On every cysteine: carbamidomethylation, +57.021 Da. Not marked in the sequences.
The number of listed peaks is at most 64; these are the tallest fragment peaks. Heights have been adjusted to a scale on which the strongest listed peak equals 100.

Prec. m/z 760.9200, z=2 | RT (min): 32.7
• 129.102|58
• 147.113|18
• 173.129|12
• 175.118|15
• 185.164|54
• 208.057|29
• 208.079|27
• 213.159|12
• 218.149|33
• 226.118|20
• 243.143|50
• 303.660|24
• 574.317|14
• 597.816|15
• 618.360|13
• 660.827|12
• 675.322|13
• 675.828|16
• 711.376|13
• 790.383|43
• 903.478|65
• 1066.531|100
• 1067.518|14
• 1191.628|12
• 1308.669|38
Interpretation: VINKYITDNEIAK (0.99)
Mods: none
Formula: C68H113N17O22
Calculated monoisotopic mass: 1519.8246 Da
Precursor neutral mass: 1519.825 Da
Residues the ladder does not order: T7-D8, N9-I11
Matched peaks:
m/z 147.113: y1
m/z 218.149: y2
m/z 574.317: y5
m/z 790.383: y7
m/z 903.478: y8
m/z 1066.531: y9
m/z 597.816: y10²⁺
m/z 1308.669: y11
m/z 711.376: y12²⁺
m/z 213.159: b2
m/z 618.360: b5
m/z 129.102: y1-H2O
m/z 185.164: a2
m/z 243.143: internal NK

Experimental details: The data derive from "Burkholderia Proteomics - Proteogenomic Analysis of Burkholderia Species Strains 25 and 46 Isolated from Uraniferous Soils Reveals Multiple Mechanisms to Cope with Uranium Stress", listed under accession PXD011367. The sample material stems from Burkholderia sp. H5.7(2011). Experimental condition: strain: SRS-46; genome: SAMN08567954; material: cells; treatment: untreated (no uranium); dose: 0 µM uranium; time: 1 day; medium: 4 M medium with 0.04% yeast extract. Protease: trypsin. Instrument = Q Exactive.